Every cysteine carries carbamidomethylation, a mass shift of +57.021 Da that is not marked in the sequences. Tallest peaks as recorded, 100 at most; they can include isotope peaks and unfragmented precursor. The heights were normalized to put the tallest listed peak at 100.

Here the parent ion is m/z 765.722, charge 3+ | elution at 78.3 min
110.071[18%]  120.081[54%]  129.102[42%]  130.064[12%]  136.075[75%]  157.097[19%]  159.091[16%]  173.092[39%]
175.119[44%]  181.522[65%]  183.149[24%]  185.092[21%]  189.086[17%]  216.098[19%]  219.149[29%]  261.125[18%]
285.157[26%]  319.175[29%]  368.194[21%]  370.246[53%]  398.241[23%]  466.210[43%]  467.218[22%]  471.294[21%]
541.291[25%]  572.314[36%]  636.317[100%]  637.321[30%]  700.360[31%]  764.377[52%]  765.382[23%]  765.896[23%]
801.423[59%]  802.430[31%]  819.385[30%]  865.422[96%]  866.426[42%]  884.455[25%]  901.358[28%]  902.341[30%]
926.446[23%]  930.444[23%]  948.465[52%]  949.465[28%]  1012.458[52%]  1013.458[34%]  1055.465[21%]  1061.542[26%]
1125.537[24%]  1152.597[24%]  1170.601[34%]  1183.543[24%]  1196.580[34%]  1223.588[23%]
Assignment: GGLGLTGGLAGSSAALM[Oxidation]TQGIM[Oxidation]GSR - 0.90
Formula: C93H163N29O34S2
Monoisotopic mass: 2294.1359 Da
Intensity explained: 49%
Cleavages seen: 10 of 24
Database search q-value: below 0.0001
Protein: Transmembrane protein (TGME49_269690, S8F4H5)
Position in protein: 783-807
Fragment annotation: y1 175.119; TGG internal 216.098; b4 285.157; y3 319.175; a5 370.246; b5 398.241; y4 466.210; y6-CH4SO 572.314; y6 636.317; y6 isotope 637.321; y8-CH4SO 801.423; y8-CH4SO isotope 802.430; y8 865.422; y8 isotope 866.426; y9-CH4SO 948.465; y9-CH4SO isotope 949.465; y9 1012.458; y9 isotope 1013.458; y10-CH4SO 1061.542; y10 1125.537; b15-H2O 1152.597; y11 1196.580

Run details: The sample is from Toxoplasma gondii ME49. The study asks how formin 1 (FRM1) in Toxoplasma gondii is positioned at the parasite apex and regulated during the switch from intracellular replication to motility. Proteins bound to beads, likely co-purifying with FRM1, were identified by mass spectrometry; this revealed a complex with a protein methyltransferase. Conditions of this sample: strain: ME49; extract: in-gel tryptic digest. Proteolysis: trypsin. Recorded on Orbitrap Eclipse.